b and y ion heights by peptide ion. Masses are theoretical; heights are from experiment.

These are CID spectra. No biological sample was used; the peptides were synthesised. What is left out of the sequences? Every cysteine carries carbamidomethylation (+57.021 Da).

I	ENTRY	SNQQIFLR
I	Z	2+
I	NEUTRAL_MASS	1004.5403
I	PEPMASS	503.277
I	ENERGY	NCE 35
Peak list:
[831.4359,650] = b(7)
[804.4727,300] = y(6)
[718.3519,200] = b(6)
[676.4141,450] = y(5)
[571.2834,300] = b(5)
[548.3555,450] = y(4)
[459.7614,250] = y(7)++
[458.1994,200] = b(4)
[435.2714,1000] = y(3)
[402.7400,700] = y(6)++
[330.1408,150] = b(3)
[288.2030,500] = y(2)
[202.0822,150] = b(2)
[175.1190,600] = y(1)

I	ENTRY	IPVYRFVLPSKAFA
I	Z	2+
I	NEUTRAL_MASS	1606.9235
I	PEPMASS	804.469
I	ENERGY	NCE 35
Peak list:
[1397.7939,10] = y(12)
[1300.7776,40] = b(11)
[1298.7256,20] = y(11)
[1172.6826,50] = b(10)
[1135.6622,20] = y(10)
[1085.6506,20] = b(9)
[988.5978,1000] = b(8)
[979.5612,20] = y(9)
[875.5138,360] = b(7)
[776.4454,260] = b(6)
[759.9452,220] = b(13)++
[747.9270,270] = y(13)++
[733.4243,130] = y(7)
[699.4006,120] = y(12)++
[686.4110,520] = b(12)++
[650.8925,80] = b(11)++
[649.8664,20] = y(11)++
[629.3770,60] = b(5)
[620.3402,310] = y(6)
[586.8450,30] = b(10)++
[568.3348,20] = y(10)++
[543.3289,10] = b(9)++
[523.2875,20] = y(5)
[494.8026,10] = b(8)++
[473.2758,10] = b(4)
[436.2554,30] = y(4)

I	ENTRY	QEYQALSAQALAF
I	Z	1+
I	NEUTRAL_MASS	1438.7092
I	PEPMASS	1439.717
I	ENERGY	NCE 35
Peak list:
[1274.6376,1000] = b(12)
[1203.6005,640] = b(11)
[1182.6154,30] = y(11)
[1090.5164,390] = b(10)
[1019.4792,150] = b(9)
[891.4207,150] = b(8)
[820.4564,50] = y(8)
[733.3515,50] = b(6)
[707.3723,20] = y(7)
[620.2675,20] = b(5)
[549.2303,10] = b(4)
[421.1718,10] = b(3)

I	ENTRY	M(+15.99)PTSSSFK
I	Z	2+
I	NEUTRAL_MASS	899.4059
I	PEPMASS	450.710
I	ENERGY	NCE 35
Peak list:
[754.3076,279] = b(7)
[753.3777,471] = y(7)
[656.3250,971] = y(6)
[607.2392,29] = b(6)
[555.2773,544] = y(5)
[520.2072,15] = b(5)
[468.2453,221] = y(4)
[433.1751,662] = b(4)
[381.2133,353] = y(3)
[377.1925,250] = y(7)++
[346.1431,88] = b(3)
[328.6661,29] = y(6)++
[294.1812,338] = y(2)
[278.1423,15] = y(5)++
[245.0954,1000] = b(2)
[147.1128,88] = y(1)

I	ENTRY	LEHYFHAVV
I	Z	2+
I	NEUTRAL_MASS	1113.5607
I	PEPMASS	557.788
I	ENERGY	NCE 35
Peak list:
[997.4890,10] = b(8)
[898.4206,80] = b(7)
[872.4413,30] = y(7)
[827.3835,40] = b(6)
[735.3824,30] = y(6)
[690.3246,10] = b(5)
[572.3191,20] = y(5)
[543.2562,10] = b(4)
[501.2456,20] = y(8)++
[499.2481,1000] = b(8)++
[449.7140,430] = b(7)++
[436.7243,190] = y(7)++
[425.2507,20] = y(4)
[414.1954,50] = b(6)++
[380.1928,30] = b(3)
[243.1339,10] = b(2)
[217.1547,20] = y(2)

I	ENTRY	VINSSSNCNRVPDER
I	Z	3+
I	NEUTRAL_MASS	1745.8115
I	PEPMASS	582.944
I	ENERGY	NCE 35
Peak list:
[824.3788,30] = y(14)++
[767.8368,1000] = y(13)++
[722.3359,40] = b(13)++
[710.8153,120] = y(12)++
[667.2993,80] = y(11)++
[623.7833,60] = y(10)++
[616.2960,40] = b(11)++
[566.7618,10] = b(10)++
[516.2413,30] = y(4)
[414.2347,10] = b(4)
[327.2027,10] = b(3)
[304.1616,60] = y(2)
[213.1598,60] = b(2)

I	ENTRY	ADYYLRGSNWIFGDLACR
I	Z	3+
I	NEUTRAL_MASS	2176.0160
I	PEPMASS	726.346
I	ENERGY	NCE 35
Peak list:
[1339.6429,80] = b(11)
[1226.5588,130] = b(10)
[1137.5510,10] = y(9)
[1040.4796,60] = b(9)
[1001.9595,80] = b(17)++
[995.9833,80] = y(16)++
[951.4717,130] = y(8)
[926.4366,30] = b(8)
[921.9441,160] = b(16)++
[914.4516,80] = y(15)++
[886.4255,150] = b(15)++
[839.4046,400] = b(7)
[838.3876,1000] = y(7)
[832.9199,40] = y(14)++
[829.8835,100] = b(14)++
[782.3832,50] = b(6)
[776.3779,40] = y(13)++
[772.3701,100] = b(13)++
[743.8593,200] = b(12)++
[698.3273,80] = y(12)++
[691.3192,490] = y(6)
[670.3251,770] = b(11)++
[669.8166,30] = y(11)++
[634.2977,120] = y(5)
[626.2820,50] = b(5)
[613.7831,380] = b(10)++
[569.2791,50] = y(9)++
[520.7434,30] = b(9)++
[519.2708,90] = y(4)
[476.2395,50] = y(8)++
[420.2060,50] = b(7)++
[419.6974,130] = y(7)++
[406.1867,140] = y(3)
[350.1347,10] = b(3)
[335.1496,70] = y(2)

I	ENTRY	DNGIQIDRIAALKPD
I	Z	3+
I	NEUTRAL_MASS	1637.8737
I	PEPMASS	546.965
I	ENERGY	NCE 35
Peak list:
[912.4534,40] = b(8)
[762.4307,20] = y(14)++
[756.3522,10] = b(7)
[753.4254,70] = b(14)++
[727.4349,50] = y(7)
[705.4092,310] = y(13)++
[704.8990,50] = b(13)++
[676.8984,150] = y(12)++
[641.3253,90] = b(6)
[620.3564,1000] = y(11)++
[614.3508,280] = y(6)
[584.3094,80] = b(11)++
[556.3271,140] = y(10)++
[528.2413,210] = b(5)
[513.2723,180] = b(9)++
[499.7851,300] = y(9)++
[472.2766,150] = y(4)
[456.7303,90] = b(8)++
[442.2716,50] = y(8)++
[400.1827,110] = b(4)
[364.2211,20] = y(7)++
[359.1925,60] = y(3)
[307.6790,30] = y(6)++
[287.0986,60] = b(3)
[231.0975,80] = y(2)
[230.0771,50] = b(2)

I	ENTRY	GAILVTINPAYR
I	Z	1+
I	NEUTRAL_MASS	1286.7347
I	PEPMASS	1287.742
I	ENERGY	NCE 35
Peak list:
[1230.7205,88] = y(11)
[1159.6833,176] = y(10)
[1113.6302,88] = b(11)
[1046.5994,297] = y(9)
[950.5670,55] = b(10)
[933.5153,461] = y(8)
[879.5298,66] = b(9)
[834.4468,363] = y(7)
[782.4771,99] = b(8)
[733.3992,275] = y(6)
[668.4341,99] = b(7)
[620.3151,428] = y(5)
[555.3501,198] = b(6)
[506.2722,1000] = y(4)
[454.3024,121] = b(5)
[409.2194,110] = y(3)

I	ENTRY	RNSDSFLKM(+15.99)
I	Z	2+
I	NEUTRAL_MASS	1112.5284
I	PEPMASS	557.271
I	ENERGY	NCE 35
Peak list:
[948.4897,455] = b(8)
[820.3948,1000] = b(7)
[707.3107,227] = b(6)
[641.3327,182] = y(5)
[474.7485,91] = b(8)++
[473.2103,348] = b(4)
[410.7010,15] = b(7)++
[407.2323,76] = y(3)
[294.1482,151] = y(2)
[237.1088,15] = b(4)++
[166.0532,91] = y(1)

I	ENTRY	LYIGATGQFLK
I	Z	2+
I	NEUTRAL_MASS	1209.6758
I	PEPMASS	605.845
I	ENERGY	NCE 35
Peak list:
[1097.5990,20] = y(10)
[1064.5775,170] = b(10)
[951.4935,30] = b(9)
[934.5356,1000] = y(9)
[821.4516,990] = y(8)
[804.4250,70] = b(8)
[764.4301,170] = y(7)
[693.3930,310] = y(6)
[676.3665,20] = b(7)
[619.3450,60] = b(6)
[592.3453,280] = y(5)
[549.3031,90] = y(10)++
[535.3239,30] = y(4)
[518.2973,150] = b(5)
[467.7715,560] = y(9)++
[447.2602,50] = b(4)
[407.2653,70] = y(3)
[390.2387,180] = b(3)
[277.1547,540] = b(2)
[260.1969,30] = y(2)

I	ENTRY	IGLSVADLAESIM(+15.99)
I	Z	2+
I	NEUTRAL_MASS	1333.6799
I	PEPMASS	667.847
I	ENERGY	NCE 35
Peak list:
[1169.6412,1000] = b(12)
[1056.5571,180] = b(11)
[1051.4976,80] = y(10)
[969.5251,820] = b(10)
[964.4656,70] = y(9)
[865.3972,220] = y(8)
[840.4825,540] = b(9)
[794.3600,200] = y(7)
[769.4454,580] = b(8)
[679.3331,220] = y(6)
[656.3614,220] = b(7)
[566.2490,900] = y(5)
[541.3344,140] = b(6)
[495.2119,490] = y(4)
[470.2973,110] = b(5)
[371.2289,30] = b(4)
[366.1693,460] = y(3)
[284.1969,10] = b(3)
[279.1373,140] = y(2)